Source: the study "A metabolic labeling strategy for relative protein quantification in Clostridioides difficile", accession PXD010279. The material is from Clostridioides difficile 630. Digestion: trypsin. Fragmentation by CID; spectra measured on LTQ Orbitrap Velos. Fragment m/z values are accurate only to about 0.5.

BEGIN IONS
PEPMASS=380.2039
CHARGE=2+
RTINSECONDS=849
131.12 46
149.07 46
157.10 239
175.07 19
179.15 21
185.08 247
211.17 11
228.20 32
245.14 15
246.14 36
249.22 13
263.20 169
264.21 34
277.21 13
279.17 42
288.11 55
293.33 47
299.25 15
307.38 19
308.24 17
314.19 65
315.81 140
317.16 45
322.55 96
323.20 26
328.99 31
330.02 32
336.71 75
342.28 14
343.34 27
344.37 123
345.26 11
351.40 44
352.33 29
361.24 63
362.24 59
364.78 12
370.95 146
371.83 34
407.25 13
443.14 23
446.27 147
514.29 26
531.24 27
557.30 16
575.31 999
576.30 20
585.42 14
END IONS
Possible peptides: {"AIEEAAR": "99%"}
PTMs: none
Formula: C31H54N10O12
Mass error: +1.3 ppm
Protein match: Cell shape-determining protein MreB (mreB2, Q18B05)
Taxon: Clostridioides difficile
Neutral mass: 758.393 Da
Order not fixed by the main ion series: A1-I2, A6-R7
Annotated peaks: 246.14 (y2) | 317.16 (y3) | 446.27 (y4) | 575.31 (y5) | 288.11 (y5^2) | 185.08 (b2) | 314.19 (b3) | 443.14 (b4) | 514.29 (b5) | 228.20 (y2-H2O) | 157.10 (a2 or y1-H2O) | 370.95 (p-H2O^2) | 576.30 (y5 isotope)